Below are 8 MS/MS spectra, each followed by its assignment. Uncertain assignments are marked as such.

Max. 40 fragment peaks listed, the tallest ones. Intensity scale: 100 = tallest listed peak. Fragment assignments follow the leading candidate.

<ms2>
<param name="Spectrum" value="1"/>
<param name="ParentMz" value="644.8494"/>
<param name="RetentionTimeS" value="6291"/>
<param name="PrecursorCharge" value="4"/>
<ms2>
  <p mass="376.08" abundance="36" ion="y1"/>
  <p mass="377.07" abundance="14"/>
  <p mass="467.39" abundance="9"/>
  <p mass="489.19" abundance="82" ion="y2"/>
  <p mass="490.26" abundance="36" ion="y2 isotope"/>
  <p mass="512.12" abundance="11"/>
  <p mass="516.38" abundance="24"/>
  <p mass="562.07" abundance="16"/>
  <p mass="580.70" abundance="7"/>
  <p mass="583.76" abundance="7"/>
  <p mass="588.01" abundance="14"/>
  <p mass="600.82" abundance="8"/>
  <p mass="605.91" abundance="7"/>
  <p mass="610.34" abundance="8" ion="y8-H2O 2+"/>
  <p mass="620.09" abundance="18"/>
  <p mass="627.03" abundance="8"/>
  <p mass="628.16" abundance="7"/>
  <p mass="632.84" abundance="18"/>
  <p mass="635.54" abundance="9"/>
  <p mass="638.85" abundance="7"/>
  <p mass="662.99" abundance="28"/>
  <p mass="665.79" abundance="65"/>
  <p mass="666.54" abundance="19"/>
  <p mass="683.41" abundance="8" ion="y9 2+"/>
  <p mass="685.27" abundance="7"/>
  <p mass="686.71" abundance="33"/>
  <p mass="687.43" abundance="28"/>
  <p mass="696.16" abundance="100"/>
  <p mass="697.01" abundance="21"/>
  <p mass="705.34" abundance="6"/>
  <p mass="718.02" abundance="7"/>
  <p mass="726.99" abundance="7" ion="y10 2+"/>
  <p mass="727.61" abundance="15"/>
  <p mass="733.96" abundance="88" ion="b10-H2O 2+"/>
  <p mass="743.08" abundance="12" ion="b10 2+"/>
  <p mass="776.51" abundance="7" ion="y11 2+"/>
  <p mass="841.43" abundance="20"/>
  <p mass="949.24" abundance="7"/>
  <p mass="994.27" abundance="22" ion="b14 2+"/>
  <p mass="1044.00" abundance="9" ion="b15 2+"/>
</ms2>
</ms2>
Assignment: (+229.16)-EYEVLC(+57.02)VSQFTLQC(+57.02)VLK(+229.16) isolated at M+2 85%; or another sequence or form 15%
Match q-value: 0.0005
Observed mass: 2575.368 Da (M+2 peak)

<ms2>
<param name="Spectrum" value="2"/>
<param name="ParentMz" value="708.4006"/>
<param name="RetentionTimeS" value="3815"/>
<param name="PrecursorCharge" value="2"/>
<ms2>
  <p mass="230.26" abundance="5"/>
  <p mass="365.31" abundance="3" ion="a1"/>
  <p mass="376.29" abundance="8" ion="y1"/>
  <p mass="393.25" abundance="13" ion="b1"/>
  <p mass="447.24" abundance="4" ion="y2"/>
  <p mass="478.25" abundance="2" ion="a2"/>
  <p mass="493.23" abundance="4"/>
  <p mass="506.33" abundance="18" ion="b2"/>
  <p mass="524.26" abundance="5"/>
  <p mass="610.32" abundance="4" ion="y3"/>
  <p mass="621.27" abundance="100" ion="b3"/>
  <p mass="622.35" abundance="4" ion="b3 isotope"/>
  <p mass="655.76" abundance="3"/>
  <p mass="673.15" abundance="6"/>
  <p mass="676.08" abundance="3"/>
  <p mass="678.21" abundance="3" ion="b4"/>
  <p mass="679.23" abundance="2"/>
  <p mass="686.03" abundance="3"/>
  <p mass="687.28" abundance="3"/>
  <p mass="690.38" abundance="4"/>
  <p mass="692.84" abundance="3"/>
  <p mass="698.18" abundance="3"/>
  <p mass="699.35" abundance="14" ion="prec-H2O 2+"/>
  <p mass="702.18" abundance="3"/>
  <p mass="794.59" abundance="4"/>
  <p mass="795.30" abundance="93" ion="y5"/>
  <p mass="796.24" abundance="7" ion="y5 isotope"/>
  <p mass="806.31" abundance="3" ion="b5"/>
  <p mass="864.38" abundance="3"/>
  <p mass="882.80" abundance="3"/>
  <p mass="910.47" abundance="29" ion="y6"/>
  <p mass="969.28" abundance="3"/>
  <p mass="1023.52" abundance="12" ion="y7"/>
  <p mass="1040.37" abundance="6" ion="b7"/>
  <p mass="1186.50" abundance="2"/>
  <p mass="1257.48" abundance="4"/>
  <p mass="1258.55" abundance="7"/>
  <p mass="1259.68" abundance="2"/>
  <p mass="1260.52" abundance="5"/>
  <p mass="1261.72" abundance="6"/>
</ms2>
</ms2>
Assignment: (+229.16)-YIN(+0.98)GQYAK(+229.16) 99%
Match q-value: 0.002
Observed mass: 1414.787 Da

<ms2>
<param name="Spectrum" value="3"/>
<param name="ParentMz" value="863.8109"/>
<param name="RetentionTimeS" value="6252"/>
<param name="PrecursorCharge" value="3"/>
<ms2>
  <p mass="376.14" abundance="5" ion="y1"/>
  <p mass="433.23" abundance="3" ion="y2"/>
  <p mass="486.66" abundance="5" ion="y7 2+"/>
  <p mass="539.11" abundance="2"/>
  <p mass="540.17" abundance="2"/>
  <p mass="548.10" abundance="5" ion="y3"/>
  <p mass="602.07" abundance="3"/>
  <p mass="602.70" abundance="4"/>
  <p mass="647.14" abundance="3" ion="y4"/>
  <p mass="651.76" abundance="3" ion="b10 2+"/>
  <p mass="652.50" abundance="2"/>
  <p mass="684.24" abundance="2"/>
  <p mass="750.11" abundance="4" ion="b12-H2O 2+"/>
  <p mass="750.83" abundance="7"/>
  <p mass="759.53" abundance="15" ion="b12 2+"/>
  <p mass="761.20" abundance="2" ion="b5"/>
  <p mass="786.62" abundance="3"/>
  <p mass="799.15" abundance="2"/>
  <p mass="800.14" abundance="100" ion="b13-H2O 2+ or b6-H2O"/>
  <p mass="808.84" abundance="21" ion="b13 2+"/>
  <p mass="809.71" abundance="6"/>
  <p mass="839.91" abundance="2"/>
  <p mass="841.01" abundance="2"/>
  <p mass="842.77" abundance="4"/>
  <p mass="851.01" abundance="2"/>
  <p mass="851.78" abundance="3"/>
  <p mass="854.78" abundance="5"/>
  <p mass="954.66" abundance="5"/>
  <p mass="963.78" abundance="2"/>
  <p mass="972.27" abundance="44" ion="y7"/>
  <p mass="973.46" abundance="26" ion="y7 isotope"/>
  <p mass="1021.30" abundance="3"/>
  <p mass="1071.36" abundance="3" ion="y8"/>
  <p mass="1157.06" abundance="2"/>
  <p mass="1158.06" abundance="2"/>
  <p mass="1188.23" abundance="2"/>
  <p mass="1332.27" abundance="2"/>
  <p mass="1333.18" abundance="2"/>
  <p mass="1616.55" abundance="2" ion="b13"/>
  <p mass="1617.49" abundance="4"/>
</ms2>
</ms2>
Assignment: (+229.16)-TPFSVGWQAVNTVPDLVDGK(+229.16) isolated at M+1 90%
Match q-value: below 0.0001
Observed mass: 2588.411 Da (M+1 peak)

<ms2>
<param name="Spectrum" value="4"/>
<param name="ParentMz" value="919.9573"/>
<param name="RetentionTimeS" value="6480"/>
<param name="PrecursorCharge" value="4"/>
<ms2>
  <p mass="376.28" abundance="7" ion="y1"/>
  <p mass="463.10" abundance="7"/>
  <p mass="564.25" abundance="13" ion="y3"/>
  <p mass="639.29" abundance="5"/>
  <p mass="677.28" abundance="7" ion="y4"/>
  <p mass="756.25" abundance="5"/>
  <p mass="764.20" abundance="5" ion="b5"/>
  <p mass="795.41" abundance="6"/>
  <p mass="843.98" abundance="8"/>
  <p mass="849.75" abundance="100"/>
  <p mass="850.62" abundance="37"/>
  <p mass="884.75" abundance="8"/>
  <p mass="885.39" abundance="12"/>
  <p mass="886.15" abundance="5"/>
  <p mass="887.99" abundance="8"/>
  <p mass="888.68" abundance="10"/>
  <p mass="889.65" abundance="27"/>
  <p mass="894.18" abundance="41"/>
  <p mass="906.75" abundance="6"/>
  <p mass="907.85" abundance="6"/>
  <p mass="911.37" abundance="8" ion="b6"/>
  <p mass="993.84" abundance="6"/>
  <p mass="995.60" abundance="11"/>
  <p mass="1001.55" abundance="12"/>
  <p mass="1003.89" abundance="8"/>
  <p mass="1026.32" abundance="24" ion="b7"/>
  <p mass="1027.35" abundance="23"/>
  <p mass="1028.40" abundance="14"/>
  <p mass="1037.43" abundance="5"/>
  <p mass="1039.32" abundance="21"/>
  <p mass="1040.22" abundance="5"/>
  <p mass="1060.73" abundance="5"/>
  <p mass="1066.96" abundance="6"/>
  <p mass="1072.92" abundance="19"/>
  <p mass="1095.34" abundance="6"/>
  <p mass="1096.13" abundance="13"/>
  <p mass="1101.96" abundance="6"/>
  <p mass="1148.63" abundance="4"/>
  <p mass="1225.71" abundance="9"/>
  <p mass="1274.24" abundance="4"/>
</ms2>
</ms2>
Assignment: (+229.16)-FGNSEFDPPGPNVATTTVSDDVSM(+57.02)TFITSK(+229.16) 30%; or another sequence or form 70%
Observed mass: 3675.800 Da

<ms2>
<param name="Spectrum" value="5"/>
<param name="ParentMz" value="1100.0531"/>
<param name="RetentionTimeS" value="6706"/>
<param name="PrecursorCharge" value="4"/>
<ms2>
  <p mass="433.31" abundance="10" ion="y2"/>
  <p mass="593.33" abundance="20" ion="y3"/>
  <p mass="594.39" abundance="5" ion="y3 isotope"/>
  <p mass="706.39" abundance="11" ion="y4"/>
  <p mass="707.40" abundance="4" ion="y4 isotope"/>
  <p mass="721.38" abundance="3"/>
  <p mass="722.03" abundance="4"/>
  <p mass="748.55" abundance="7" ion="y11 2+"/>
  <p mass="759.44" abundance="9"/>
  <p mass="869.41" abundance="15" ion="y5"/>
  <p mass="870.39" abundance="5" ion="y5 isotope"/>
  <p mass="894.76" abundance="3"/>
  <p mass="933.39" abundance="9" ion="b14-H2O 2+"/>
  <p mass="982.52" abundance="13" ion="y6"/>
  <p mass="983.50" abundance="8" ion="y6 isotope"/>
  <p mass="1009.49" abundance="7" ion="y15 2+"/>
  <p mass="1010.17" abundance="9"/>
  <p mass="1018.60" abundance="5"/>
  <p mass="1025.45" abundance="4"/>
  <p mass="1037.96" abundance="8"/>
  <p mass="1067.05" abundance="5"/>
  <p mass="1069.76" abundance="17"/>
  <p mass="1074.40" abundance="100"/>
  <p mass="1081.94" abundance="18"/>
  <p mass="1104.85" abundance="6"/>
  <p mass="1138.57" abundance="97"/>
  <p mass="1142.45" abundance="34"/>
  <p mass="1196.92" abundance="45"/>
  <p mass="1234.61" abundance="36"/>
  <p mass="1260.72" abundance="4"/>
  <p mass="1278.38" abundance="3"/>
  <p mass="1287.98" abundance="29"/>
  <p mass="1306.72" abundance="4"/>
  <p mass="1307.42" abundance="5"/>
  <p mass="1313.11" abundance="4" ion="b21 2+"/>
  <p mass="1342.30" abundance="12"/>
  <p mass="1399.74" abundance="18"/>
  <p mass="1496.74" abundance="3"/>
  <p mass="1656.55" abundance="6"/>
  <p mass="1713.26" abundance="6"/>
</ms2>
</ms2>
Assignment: (+229.16)-NMQEPIALH(+57.02)EMDTSNGVLLPFYDPDTSIIYLC(+57.02)GK(+229.16) 10%; or (+229.16)-NM(+57.02)QEPIALHEMDTSNGVLLPFYDPDTSIIYLC(+57.02)GK(+229.16) 10%; or (+229.16)-NMQEPIALHEM(+57.02)DTSNGVLLPFYDPDTSIIYLC(+57.02)GK(+229.16) 5%; or another sequence or form 75%
Observed mass: 4396.183 Da

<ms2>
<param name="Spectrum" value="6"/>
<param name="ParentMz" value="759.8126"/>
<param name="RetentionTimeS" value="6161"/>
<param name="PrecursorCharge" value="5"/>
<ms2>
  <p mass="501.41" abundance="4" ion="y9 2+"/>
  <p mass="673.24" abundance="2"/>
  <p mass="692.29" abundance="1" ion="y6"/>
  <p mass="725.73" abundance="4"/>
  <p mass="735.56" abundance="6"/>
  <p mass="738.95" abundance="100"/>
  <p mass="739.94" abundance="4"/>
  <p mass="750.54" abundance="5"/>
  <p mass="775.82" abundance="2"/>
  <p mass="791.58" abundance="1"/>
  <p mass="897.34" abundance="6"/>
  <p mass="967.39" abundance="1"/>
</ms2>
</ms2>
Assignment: (+229.16)-LIQH(+57.02)AQIPPEDSEIITNMAHLGVPIVTDSTLR 15%; or (+229.16)-LIQHAQIPPEDSEIITNM(+57.02)AHLGVPIVTDSTLR 10%; or (+229.16)-LIQHAQIPPEDSEIITNMAH(+57.02)LGVPIVTDSTLR 5%; or another sequence or form 70%
Observed mass: 3794.027 Da

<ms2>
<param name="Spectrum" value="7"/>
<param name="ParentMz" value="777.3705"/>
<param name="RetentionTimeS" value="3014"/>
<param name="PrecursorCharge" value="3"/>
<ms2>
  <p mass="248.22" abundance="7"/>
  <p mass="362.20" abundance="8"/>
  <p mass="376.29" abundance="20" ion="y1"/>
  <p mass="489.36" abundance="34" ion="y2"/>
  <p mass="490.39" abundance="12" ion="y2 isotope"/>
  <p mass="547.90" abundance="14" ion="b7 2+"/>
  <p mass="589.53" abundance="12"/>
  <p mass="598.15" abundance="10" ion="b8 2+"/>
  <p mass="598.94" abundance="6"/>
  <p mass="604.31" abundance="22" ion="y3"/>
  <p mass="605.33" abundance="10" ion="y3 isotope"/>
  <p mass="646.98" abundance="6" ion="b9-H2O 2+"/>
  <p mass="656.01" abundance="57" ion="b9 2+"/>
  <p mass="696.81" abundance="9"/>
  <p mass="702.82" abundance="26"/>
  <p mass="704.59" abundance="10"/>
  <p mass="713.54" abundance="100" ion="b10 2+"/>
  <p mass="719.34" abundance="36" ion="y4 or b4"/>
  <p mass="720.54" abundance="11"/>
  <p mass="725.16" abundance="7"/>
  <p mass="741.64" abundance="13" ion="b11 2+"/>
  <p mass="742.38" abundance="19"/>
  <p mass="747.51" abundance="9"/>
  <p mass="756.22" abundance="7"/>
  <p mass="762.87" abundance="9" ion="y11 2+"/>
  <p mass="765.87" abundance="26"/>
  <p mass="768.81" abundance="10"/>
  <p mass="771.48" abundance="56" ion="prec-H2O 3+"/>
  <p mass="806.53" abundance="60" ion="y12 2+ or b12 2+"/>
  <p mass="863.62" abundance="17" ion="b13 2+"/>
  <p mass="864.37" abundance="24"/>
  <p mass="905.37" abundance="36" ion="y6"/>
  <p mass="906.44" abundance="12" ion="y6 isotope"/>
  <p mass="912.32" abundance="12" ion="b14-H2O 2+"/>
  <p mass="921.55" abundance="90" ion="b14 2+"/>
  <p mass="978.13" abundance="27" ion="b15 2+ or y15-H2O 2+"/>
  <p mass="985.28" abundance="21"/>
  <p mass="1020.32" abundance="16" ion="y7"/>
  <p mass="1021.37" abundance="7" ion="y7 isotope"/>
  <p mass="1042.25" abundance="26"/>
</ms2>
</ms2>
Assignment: (+229.16)-QLHQ(-17.03)SC(+57.02)QTDDGEDDLK(+229.16) 30%; or (+229.16)-Q(-17.03)LHQSC(+57.02)QTDDGEDDLK(+229.16) 30%; or (+229.16)-QLHQSC(+57.02)Q(-17.03)TDDGEDDLK(+229.16) 15%; or another sequence or form 25%
Observed mass: 2329.090 Da

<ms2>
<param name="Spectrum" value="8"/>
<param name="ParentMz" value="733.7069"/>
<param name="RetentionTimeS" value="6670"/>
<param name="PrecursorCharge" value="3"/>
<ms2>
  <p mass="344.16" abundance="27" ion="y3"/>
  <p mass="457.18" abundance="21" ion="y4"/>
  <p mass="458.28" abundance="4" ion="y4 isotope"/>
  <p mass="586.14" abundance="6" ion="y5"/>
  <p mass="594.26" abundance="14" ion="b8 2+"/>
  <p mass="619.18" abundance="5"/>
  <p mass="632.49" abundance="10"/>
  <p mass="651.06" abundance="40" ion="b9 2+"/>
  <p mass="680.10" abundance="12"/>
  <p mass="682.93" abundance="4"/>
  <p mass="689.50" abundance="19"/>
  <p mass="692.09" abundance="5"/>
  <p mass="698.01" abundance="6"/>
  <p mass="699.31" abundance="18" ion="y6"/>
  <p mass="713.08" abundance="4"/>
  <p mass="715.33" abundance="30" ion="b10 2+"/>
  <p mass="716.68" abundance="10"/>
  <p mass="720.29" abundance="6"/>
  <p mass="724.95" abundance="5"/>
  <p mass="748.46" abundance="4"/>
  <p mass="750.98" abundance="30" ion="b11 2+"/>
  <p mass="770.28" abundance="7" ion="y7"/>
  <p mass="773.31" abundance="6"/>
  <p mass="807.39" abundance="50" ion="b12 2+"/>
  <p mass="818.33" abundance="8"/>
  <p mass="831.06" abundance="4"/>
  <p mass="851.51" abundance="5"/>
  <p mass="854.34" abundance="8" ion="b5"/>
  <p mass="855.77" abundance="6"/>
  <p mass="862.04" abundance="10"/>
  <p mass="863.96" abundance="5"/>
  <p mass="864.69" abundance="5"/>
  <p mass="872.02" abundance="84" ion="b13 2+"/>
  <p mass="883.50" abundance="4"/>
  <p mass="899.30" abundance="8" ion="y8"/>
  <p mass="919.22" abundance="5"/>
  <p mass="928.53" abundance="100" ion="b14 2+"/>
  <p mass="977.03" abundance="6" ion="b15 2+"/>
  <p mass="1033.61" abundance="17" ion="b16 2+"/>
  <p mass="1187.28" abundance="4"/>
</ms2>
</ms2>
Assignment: (+229.16)-EYFGQFGEIEAIELPID 99%
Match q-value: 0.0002
Observed mass: 2198.099 Da

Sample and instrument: The sample material stems from Mus musculus. Digested with trypsin. The fragmentation method was CID. MS2 resolution: low (0.5 m/z tolerance).